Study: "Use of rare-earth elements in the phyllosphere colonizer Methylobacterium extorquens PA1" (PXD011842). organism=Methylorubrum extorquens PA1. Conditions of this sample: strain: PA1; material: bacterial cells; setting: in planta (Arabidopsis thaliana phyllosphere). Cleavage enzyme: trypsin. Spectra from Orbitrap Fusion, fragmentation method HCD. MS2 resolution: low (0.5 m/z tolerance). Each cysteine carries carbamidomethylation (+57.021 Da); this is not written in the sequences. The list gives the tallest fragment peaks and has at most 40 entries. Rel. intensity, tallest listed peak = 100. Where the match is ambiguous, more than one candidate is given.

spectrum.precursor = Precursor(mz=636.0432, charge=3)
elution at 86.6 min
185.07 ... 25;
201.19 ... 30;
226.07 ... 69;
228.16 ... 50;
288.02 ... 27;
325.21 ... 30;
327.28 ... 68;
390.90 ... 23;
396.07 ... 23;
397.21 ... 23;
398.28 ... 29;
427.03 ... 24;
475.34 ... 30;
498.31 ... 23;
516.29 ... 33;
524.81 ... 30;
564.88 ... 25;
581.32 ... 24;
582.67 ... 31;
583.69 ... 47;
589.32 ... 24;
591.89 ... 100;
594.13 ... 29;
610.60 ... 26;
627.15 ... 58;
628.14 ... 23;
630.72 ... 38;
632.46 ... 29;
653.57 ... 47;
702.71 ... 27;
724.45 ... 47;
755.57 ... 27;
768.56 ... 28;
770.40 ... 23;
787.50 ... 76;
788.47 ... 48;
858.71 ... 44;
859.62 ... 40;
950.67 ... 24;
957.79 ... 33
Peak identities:
- 288.02: y2
- 516.29: y4
- 787.50: y7
- 858.71: y8
- 957.79: y9
- 591.89: y11²⁺
- 228.16: b2
- 327.28: b3
- 653.57: b6
- 724.45: b7
- 475.34: b9²⁺
- 524.81: b10²⁺
- 589.32: b12²⁺
- 498.31: y4-H2O
- 770.40: y7-NH3
- 398.28: a4
- 788.47: y7+i
Possible identities:
- VQVVNIAPQVAGTIVELR [almost certain, 99%]
Intensity explained: 50%
Cleavages seen: 10 of 17
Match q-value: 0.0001
Neutral mass: 1905.108 Da
Stretches of unproven order: V1-Q2, V4-I6, P8-Q9, T13-I14, V15-E16, L17-R18